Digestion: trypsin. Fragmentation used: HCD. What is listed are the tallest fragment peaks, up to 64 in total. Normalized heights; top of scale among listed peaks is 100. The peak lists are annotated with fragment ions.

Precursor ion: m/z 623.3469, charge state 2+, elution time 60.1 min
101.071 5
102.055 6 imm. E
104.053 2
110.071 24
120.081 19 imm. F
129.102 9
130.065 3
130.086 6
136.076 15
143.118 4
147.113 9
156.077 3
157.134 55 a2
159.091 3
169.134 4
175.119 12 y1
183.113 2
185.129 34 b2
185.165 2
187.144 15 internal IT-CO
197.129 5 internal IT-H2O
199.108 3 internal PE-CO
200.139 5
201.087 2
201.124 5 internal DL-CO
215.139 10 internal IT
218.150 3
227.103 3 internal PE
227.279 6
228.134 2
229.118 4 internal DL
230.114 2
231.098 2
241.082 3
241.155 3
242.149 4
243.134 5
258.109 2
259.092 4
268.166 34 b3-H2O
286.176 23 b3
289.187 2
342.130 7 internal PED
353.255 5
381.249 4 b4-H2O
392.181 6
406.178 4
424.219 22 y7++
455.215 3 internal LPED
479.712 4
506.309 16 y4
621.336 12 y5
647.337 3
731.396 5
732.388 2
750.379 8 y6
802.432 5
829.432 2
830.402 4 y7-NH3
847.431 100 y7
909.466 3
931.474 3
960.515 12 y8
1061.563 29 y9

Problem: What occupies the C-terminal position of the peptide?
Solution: R (arginine).

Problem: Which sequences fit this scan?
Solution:
1) AITLPEDLFAR: high, 99%